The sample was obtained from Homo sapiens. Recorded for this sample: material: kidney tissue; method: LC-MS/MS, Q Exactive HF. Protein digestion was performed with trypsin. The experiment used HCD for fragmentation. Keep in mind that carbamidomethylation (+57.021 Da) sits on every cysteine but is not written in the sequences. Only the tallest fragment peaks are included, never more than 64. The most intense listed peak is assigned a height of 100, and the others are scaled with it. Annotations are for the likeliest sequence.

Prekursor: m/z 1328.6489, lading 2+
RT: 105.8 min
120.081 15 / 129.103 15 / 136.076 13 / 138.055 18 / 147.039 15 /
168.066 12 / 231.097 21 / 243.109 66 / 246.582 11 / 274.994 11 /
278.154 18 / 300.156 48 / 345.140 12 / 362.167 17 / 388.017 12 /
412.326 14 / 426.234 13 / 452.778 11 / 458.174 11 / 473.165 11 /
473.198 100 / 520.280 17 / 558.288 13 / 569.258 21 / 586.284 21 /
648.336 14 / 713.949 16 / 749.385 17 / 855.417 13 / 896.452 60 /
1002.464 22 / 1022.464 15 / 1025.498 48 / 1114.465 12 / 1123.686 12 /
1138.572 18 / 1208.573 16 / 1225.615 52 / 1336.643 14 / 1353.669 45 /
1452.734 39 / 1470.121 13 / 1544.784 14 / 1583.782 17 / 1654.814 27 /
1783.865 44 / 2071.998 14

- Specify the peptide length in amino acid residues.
  It contains 23 residues.

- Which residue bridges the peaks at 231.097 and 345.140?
  The residue matching the gap of 114.043 is asparagine (N), residue mass 114.043.

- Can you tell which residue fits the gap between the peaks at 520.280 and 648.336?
  The peaks are 128.056 apart, matching glutamine (Q) with residue mass 128.059.

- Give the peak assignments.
  y2 +MK 278.154 | y4 +IE 520.280 | y5 +Q 648.336 | y6 +T 749.385 | y7 +F 896.452 | y8 +E 1025.498 | y9 +I 1138.572 | y10 +S 1225.615 | y11 +Q 1353.669 | y12 +V 1452.734 | y13 +M 1583.782 | y14 +A 1654.814 | y15 +E 1783.865 | b2 +TE 231.097 | b3 +N 345.140 | b4 +Q 473.198 | b5 +I 586.284 | b9 1002.464 | y1-H2O 129.103 | y10-NH3 1208.573 | y11-NH3 1336.643 | b5-NH3 569.258 | b8-H2O 855.417 | a5 558.288 | int(NQ) 243.109 | immonium F 120.081

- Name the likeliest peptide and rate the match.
    TENQISSLEAMVQSIEFTQIEMK: 99%

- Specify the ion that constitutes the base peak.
  The peak at m/z 473.198 comes from b4, that is, the first 4 residues (TENQ), charge 1+.

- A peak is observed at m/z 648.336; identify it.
  The peak at m/z 648.336 is assigned to y5, which represents the last 5 residues (QIEMK), charge 1+.